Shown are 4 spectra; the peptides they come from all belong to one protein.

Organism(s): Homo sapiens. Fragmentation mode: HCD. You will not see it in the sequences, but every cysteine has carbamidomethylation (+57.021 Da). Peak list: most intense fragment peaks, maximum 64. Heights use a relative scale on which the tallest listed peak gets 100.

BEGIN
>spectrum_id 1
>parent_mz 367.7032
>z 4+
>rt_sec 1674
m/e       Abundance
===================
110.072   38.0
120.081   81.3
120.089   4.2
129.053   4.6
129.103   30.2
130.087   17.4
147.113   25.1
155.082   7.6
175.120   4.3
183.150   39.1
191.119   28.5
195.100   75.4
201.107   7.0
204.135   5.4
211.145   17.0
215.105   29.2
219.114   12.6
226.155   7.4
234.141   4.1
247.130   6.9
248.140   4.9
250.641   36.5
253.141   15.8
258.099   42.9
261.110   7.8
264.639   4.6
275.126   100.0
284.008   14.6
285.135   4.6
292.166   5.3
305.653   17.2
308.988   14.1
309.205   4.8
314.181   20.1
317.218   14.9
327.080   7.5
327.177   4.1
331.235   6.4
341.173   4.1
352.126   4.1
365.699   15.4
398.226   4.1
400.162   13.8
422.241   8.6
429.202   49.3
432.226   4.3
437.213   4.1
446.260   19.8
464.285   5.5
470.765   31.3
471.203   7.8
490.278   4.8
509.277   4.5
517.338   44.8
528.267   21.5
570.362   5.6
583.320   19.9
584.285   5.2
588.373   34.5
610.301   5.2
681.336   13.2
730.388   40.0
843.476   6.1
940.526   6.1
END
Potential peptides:
- HHPGVPIFHDALK	high
Peak identities:
| m/z | ion |
|---|---|
| 147.113 | y1 |
| 331.235 | y3 |
| 446.260 | y4 |
| 583.320 | y5 |
| 292.166 | y5²⁺ |
| 730.388 | y6 |
| 365.699 | y6²⁺ |
| 843.476 | y7 |
| 422.241 | y7²⁺ |
| 940.526 | y8 |
| 470.765 | y8²⁺ |
| 314.181 | y8³⁺ |
| 275.126 | b2 |
| 429.202 | b4 |
| 215.105 | b4²⁺ |
| 528.267 | b5 |
| 264.639 | b5²⁺ |
| 129.103 | y1-H2O |
| 130.087 | y1-NH3 |
| 247.130 | a2 |
| 155.082 | int PG |
| 183.150 | int PI-CO |
| 211.145 | int PI |
| 285.135 | int FH |
| 400.162 | int FHD |
| 437.213 | int HDAL |
| 464.285 | int PGVPI |
| 471.203 | int FHDA |
| 610.301 | int PIFHD |
| 681.336 | int PIFHDA |
| 110.072 | imm(H) |
| 120.081 | imm(F) |

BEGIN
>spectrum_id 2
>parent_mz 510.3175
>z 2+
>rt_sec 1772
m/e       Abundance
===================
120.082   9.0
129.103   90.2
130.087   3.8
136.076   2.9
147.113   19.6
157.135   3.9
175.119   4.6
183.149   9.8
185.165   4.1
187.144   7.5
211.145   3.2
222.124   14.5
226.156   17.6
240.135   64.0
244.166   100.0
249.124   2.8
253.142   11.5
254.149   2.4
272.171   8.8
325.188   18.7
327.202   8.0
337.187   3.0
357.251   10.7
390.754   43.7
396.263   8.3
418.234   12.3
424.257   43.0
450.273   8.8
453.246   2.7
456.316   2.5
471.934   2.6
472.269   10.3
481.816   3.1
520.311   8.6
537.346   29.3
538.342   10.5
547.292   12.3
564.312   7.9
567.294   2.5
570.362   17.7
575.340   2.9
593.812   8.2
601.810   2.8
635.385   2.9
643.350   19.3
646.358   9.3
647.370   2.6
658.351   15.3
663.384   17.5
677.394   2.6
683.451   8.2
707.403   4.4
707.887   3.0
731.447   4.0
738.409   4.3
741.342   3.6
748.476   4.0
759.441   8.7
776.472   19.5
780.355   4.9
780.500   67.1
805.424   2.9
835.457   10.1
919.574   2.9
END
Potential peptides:
- (pyro)-QKPLNVIPK	high
Peak identities:
| m/z | ion |
|---|---|
| 147.113 | y1 |
| 244.166 | y2 |
| 357.251 | y3 |
| 456.316 | y4 |
| 570.362 | y5 |
| 683.451 | y6 |
| 780.500 | y7 |
| 390.754 | y7²⁺ |
| 240.135 | b2 |
| 337.187 | b3 |
| 450.273 | b4 |
| 564.312 | b5 |
| 663.384 | b6 |
| 776.472 | b7 |
| 129.103 | y1-H2O |
| 130.087 | y1-NH3 |
| 226.156 | y2-H2O |
| 222.124 | b2-H2O |
| 547.292 | b5-NH3 |
| 646.358 | b6-NH3 |
| 759.441 | b7-NH3 |
| 635.385 | a6 |
| 748.476 | a7 |
| 183.149 | int PL-CO |
| 211.145 | int PL |
| 325.188 | int PLN |
| 327.202 | int LNV |
| 424.257 | int PLNV |

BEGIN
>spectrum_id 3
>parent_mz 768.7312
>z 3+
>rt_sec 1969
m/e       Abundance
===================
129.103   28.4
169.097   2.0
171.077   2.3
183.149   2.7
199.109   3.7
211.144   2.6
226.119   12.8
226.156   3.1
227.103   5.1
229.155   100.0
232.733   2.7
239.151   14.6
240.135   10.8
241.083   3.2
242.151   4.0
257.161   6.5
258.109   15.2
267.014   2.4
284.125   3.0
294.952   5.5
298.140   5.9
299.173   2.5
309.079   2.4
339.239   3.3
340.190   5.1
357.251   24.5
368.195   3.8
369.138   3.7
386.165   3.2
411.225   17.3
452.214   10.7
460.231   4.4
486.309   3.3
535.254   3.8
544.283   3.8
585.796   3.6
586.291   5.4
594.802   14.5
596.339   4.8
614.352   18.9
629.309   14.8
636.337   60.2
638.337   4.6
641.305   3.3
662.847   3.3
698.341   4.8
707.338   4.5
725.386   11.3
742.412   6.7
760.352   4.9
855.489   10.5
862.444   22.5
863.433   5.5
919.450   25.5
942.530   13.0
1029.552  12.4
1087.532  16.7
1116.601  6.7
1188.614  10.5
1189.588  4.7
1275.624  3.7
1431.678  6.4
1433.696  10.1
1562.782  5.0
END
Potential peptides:
- LPEAPQPEGPATSSSLQEQKPL	high
Peak identities:
| m/z | ion |
|---|---|
| 229.155 | y2 |
| 357.251 | y3 |
| 614.352 | y5 |
| 742.412 | y6 |
| 855.489 | y7 |
| 942.530 | y8 |
| 1029.552 | y9 |
| 1116.601 | y10 |
| 211.144 | b2 |
| 340.190 | b3 |
| 411.225 | b4 |
| 636.337 | b6 |
| 862.444 | b8 |
| 919.450 | b9 |
| 1087.532 | b11 |
| 1275.624 | b13 |
| 1562.782 | b16 |
| 339.239 | y3-H2O |
| 596.339 | y5-H2O |
| 725.386 | y6-NH3 |
| 1431.678 | b15-H2O |
| 183.149 | a2 |
| 169.097 | int AP |
| 199.109 | int PE-CO |
| 226.119 | int PQ |
| 226.156 | int KP |
| 227.103 | int PE |
| 242.151 | int LQ |
| 257.161 | int QK |
| 258.109 | int QE |
| 284.125 | int PEG |
| 298.140 | int PEA |
| 386.165 | int QEQ |
| 452.214 | int PQPE |

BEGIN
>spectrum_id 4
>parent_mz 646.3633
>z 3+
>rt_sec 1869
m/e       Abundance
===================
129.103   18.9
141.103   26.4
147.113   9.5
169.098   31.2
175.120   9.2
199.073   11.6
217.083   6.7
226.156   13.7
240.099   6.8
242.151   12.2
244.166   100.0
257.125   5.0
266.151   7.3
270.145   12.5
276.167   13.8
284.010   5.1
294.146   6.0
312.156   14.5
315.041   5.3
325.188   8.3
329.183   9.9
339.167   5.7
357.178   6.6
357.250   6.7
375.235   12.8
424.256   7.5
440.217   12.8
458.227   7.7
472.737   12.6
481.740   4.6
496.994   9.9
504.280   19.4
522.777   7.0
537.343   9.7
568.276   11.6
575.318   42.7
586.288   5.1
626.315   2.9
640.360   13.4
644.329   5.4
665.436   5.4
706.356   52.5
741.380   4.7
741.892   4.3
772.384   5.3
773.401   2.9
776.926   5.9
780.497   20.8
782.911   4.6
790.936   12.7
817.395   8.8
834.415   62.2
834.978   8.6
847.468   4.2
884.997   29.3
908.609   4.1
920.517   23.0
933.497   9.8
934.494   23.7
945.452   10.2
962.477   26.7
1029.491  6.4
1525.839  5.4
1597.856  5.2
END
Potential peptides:
- PATSSSLQEQKPLNVIPK	high
Peak identities:
| m/z | ion |
|---|---|
| 147.113 | y1 |
| 244.166 | y2 |
| 357.250 | y3 |
| 780.497 | y7 |
| 908.609 | y8 |
| 884.997 | y16²⁺ |
| 920.517 | y17²⁺ |
| 169.098 | b2 |
| 270.145 | b3 |
| 357.178 | b4 |
| 644.329 | b7 |
| 772.384 | b8 |
| 1029.491 | b10 |
| 741.380 | b14²⁺ |
| 847.468 | b16²⁺ |
| 129.103 | y1-H2O |
| 226.156 | y2-H2O |
| 339.167 | b4-H2O |
| 626.315 | b7-H2O |
| 141.103 | a2 |
| 242.151 | a3 |
| 329.183 | a4 |
| 640.360 | prec-H2O³⁺ |
| 325.188 | int PLN |
| 424.256 | int PLNV |
| 458.227 | int SLQE |
| 537.343 | int PLNVI |

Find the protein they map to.
Integrin beta-1-binding protein 2 (ITGB1BP2, Q9UKP3).

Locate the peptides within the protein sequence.
HHPGVPIFHDALK (26-38), LPEAPQPEGPATSSSLQEQKPL (69-90), PATSSSLQEQKPLNVIPK (78-95), QKPLNVIPK (87-95).

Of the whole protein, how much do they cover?
12% (40 of 347 residues).